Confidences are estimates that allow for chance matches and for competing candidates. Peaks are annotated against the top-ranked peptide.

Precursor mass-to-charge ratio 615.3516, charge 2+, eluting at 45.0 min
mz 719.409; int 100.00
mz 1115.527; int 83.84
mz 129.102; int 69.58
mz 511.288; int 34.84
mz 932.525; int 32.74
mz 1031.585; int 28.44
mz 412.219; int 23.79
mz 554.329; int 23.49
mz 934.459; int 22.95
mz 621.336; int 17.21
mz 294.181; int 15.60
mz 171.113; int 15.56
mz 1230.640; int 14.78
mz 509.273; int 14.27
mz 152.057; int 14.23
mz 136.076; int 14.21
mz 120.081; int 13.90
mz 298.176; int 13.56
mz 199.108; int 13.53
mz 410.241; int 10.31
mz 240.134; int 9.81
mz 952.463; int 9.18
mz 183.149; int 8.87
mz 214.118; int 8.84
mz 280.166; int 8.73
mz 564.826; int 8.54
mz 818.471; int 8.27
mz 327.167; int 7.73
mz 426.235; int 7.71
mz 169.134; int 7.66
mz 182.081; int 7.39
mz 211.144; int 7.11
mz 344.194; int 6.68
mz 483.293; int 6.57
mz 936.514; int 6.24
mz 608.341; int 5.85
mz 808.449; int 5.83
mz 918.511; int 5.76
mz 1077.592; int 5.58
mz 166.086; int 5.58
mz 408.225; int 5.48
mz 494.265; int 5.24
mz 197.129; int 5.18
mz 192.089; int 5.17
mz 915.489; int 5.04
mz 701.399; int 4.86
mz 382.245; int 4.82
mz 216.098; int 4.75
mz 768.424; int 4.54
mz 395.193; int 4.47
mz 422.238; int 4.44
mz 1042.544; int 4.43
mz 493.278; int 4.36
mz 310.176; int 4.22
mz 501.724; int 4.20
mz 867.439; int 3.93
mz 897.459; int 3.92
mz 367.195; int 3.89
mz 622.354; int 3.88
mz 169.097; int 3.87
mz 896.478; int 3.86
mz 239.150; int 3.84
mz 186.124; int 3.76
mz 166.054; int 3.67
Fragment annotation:
| m/z | ion |
|---|---|
| 166.086 | y1 |
| 294.181 | y2 |
| 422.238 | y3 |
| 509.273 | y4 |
| 622.354 | y5 |
| 719.409 | y6 |
| 818.471 | y7 |
| 932.525 | y8 |
| 1031.585 | y9 |
| 564.826 | y10^2 |
| 199.108 | b2 |
| 298.176 | b3 |
| 412.219 | b4 |
| 511.288 | b5 |
| 608.341 | b6 |
| 808.449 | b8 |
| 936.514 | b9 |
| 701.399 | y6-H2O |
| 915.489 | y8-NH3 |
| 280.166 | b3-H2O |
| 395.193 | b4-NH3 |
| 493.278 | b5-H2O |
| 494.265 | b5-NH3 |
| 918.511 | b9-H2O |
| 171.113 | a2 |
| 483.293 | a5 |
| 169.134 | internal PV-CO |
| 183.149 | internal PI-CO |
| 186.124 | internal VN-CO |
| 197.129 | internal PV |
| 211.144 | internal PI |
| 214.118 | internal VN |
| 216.098 | internal SQ |
| 344.194 | internal SQK |
| 410.241 | internal PVNV |
| 426.235 | internal PISQ |
| 554.329 | internal PISQK |
| 120.081 | immonium F |
Plausible peptides: {"TPVNVPISQKF": "secure, 99%"}
Modified residues: none
Elemental formula: C57H92N14O16
Calculated mass: 1228.6816 Da
Mass error: +5.7 ppm
Intensity explained: 60%
Bond coverage: 10 of 10
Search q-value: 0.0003
Protein match: Programmed cell death 6-interacting protein (PDCD6IP, Q8WUM4)
Location: 341-351
Measured neutral mass: 1228.689 Da

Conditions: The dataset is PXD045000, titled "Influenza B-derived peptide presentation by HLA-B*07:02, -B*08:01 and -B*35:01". Derived from Homo sapiens. The sample: strain: C1R.B*35:01; material: B-lymphoblastoid cells; genotype: transfected with HLA-B*35:01; treatment: uninfected; extract: HLA class I peptides immunopurified with W6/32 antibody; fraction: pool 8. No protease was added before measurement. For these measurements the instrument was Q Exactive.